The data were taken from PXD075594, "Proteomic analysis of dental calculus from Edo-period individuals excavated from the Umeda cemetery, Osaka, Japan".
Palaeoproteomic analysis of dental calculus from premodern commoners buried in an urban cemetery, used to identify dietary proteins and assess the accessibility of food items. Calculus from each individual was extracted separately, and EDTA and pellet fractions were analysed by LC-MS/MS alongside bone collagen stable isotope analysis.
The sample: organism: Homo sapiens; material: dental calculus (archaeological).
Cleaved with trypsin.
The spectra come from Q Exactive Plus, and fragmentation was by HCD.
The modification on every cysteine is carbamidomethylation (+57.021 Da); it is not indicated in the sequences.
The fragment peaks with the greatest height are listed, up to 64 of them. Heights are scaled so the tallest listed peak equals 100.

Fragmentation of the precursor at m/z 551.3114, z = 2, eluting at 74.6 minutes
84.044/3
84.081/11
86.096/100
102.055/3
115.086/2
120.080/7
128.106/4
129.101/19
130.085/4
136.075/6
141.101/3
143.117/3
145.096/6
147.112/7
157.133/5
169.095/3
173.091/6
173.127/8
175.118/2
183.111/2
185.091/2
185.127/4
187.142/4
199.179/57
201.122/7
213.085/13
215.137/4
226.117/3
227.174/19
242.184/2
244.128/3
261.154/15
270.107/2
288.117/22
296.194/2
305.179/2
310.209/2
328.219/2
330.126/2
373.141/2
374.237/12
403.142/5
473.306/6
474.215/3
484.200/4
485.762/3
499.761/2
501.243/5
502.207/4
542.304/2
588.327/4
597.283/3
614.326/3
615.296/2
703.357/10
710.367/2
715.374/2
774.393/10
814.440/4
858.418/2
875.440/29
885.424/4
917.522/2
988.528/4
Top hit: LLTADDVLNK - 0.99
Calculated mass: 1100.6077 Da
Precursor error: +0.5 ppm
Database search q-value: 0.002
Stretches of unproven order: none
Peak labels:
84.044/3 = unassigned
84.081/11 = K-NH3 immonium
86.096/100 = L/I immonium
102.055/3 = unassigned
115.086/2 = unassigned
120.080/7 = unassigned
128.106/4 = unassigned
129.101/19 = y1-H2O
130.085/4 = y1-NH3
136.075/6 = unassigned
141.101/3 = unassigned
143.117/3 = unassigned
145.096/6 = int(TA-CO)
147.112/7 = y1
157.133/5 = unassigned
169.095/3 = unassigned
173.091/6 = int(TA)
173.127/8 = unassigned
175.118/2 = unassigned
183.111/2 = unassigned
185.091/2 = unassigned
185.127/4 = unassigned
187.142/4 = int(LT-CO)
199.179/57 = a2
201.122/7 = unassigned
213.085/13 = unassigned
215.137/4 = int(LT)
226.117/3 = unassigned
227.174/19 = b2
242.184/2 = unassigned
244.128/3 = y2-NH3
261.154/15 = y2
270.107/2 = int(TAD-H2O)
288.117/22 = int(TAD)
296.194/2 = unassigned
305.179/2 = unassigned
310.209/2 = b3-H2O
328.219/2 = b3
330.126/2 = int(DDV)
373.141/2 = unassigned
374.237/12 = y3
403.142/5 = int(TADD)
473.306/6 = y4
474.215/3 = unassigned
484.200/4 = unassigned
485.762/3 = y9-H2O(2+)
499.761/2 = unassigned
501.243/5 = unassigned
502.207/4 = unassigned
542.304/2 = p-H2O(2+)
588.327/4 = y5
597.283/3 = unassigned
614.326/3 = unassigned
615.296/2 = unassigned
703.357/10 = y6
710.367/2 = b7-H2O
715.374/2 = unassigned
774.393/10 = y7
814.440/4 = unassigned
858.418/2 = y8-NH3
875.440/29 = y8
885.424/4 = unassigned
917.522/2 = unassigned
988.528/4 = y9